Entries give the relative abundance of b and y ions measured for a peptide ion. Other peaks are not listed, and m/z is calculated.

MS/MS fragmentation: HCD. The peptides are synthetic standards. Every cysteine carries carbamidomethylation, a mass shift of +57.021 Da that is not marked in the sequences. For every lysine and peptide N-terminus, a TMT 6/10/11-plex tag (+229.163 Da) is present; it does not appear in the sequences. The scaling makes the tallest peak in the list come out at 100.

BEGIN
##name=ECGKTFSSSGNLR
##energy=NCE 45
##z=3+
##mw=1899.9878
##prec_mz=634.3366
#,Product m/z,int [%],label
1,175.119,100,y1
2,288.203,11,y2
3,359.213,34,b1
4,402.246,3,y3
5,459.267,11,y4
6,467.265,18,b4++
7,517.789,16,b5++
8,519.243,13,b2
9,546.299,9,y5
10,576.265,11,b3
11,591.323,15,b6++
12,633.331,15,y6
13,634.839,21,b7++
14,678.355,13,b8++
15,691.883,4,y11++
16,720.363,22,y7
17,721.871,8,b9++
18,750.382,10,b10++
19,771.898,12,y12++
20,807.403,9,b11++
21,867.432,19,y8
22,968.480,19,y9
END

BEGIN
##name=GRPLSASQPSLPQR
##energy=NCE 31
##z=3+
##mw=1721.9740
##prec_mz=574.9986
#,Product m/z,int [%],label
1,175.119,35,y1
2,200.619,2,y3++
3,222.150,7,b2++
4,327.218,3,b4++
5,349.203,27,y6++
6,370.734,5,b5++
7,400.230,22,y3
8,406.253,6,b6++
9,443.293,2,b2
10,449.769,12,b7++
11,513.314,8,y4
12,513.798,63,b8++
13,562.325,5,b9++
14,600.346,13,y5
15,605.841,44,b10++
16,662.383,63,b11++
17,697.399,100,y6
18,710.909,3,b12++
19,774.938,26,b13++
20,811.499,2,b6
21,825.458,8,y7
22,898.531,5,b7
23,912.490,10,y8
24,983.527,6,y9
25,1026.589,14,b8
26,1070.559,4,y10
27,1210.674,3,b10
28,1280.696,5,y12
29,1323.758,3,b11
END

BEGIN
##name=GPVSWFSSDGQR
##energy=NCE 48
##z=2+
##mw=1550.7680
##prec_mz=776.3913
#,Product m/z,int [%],label
1,175.119,80,y1
2,287.192,61,b1
3,303.178,4,y2
4,360.199,100,y3
5,384.244,13,b2
6,475.226,3,y4
7,483.313,34,b3
8,562.258,5,y5
9,570.345,45,b4
10,649.290,3,y6
11,756.424,8,b5
12,796.358,3,y7
13,903.493,3,b6
14,1069.470,2,y9
END

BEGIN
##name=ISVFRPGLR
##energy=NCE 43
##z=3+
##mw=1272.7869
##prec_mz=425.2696
#,Product m/z,int [%],label
1,175.119,67,y1
2,221.642,9,y4++
3,288.203,6,y2
4,343.254,43,b1
5,345.224,23,y3
6,416.766,12,b5++
7,422.761,4,y7++
8,430.286,100,b2
9,442.277,96,y4
10,466.277,11,y8++
11,493.803,12,b7++
12,529.355,41,b3
13,676.423,9,b4
END

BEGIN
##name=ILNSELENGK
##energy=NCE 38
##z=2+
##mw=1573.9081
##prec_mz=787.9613
#,Product m/z,int [%],label
1,343.254,100,b1
2,376.276,22,y1
3,433.297,34,y2
4,456.338,43,b2
5,547.340,39,y3
6,570.381,26,b3
7,657.413,14,b4
8,676.383,25,y4
9,786.456,35,b5
10,789.467,26,y5
11,899.540,14,b6
12,918.509,10,y6
13,1005.541,14,y7
14,1028.583,17,b7
15,1119.584,21,y8
16,1142.625,8,b8
17,1199.647,4,b9
18,1232.668,26,y9
END

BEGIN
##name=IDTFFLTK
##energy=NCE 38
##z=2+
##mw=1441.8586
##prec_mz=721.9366
#,Product m/z,int [%],label
1,343.254,42,b1
2,376.276,57,y1
3,458.281,100,b2
4,477.323,54,y2
5,559.329,31,b3
6,590.407,36,y3
7,706.397,38,b4
8,737.476,32,y4
9,853.466,35,b5
10,884.544,14,y5
11,966.550,21,b6
12,985.592,24,y6
13,1067.597,7,b7
14,1100.619,20,y7
END

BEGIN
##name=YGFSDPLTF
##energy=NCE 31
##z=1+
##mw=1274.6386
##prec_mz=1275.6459
#,Product m/z,int [%],label
1,267.134,1,y2
2,393.234,8,b1
3,450.255,6,b2
4,477.271,2,y4
5,597.323,9,b3
6,684.355,8,b4
7,799.382,100,b5
8,896.435,3,b6
9,1009.519,8,b7
10,1110.567,6,b8
END